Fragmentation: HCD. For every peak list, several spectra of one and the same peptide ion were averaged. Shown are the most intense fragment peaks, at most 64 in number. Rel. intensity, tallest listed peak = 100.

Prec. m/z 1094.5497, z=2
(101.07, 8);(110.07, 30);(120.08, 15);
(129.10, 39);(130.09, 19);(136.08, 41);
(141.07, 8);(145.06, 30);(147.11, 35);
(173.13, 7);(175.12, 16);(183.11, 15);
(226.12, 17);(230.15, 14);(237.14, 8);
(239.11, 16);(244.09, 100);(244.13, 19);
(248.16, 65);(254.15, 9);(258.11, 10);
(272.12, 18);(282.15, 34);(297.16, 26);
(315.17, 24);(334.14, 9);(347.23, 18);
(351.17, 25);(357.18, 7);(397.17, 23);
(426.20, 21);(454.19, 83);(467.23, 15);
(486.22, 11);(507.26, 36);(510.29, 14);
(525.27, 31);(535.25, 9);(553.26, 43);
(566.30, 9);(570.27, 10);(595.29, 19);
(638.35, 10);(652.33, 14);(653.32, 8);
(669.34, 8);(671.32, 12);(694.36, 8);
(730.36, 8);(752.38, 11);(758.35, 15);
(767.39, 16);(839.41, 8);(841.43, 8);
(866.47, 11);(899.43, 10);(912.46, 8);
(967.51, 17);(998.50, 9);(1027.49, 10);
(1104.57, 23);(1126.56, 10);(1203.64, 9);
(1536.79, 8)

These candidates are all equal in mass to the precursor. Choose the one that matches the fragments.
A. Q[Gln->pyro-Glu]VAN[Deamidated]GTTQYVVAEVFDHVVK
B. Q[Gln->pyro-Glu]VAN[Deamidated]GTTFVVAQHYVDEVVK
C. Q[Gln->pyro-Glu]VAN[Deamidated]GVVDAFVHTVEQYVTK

Option C.

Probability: 0.99
Annotation:
101.07 → immonium Q
110.07 → immonium H
120.08 → immonium F
129.10 → y(1)-H2O
130.09 → y(1)-NH3
136.08 → immonium Y
147.11 → y(1)
183.11 → a(2)
230.15 → y(2)-H2O
237.14 → VH internal
239.11 → HT internal
244.09 → AN[Deamidated]G internal
248.16 → y(2)
254.15 → a(3)
258.11 → EQ internal
272.12 → N[Deamidated]GV internal
282.15 → b(3)
334.14 → DAF internal
347.23 → y(3)
357.18 → VEQ internal
397.17 → b(4)
426.20 → a(5)
454.19 → b(5)
467.23 → HTVE internal
510.29 → y(4)
525.27 → a(6)
535.25 → b(6)-H2O
553.26 → b(6)
638.35 → y(5)
652.33 → b(7)
767.39 → y(6)
866.47 → y(7)
967.51 → y(8)
1104.57 → y(9)
1203.64 → y(10)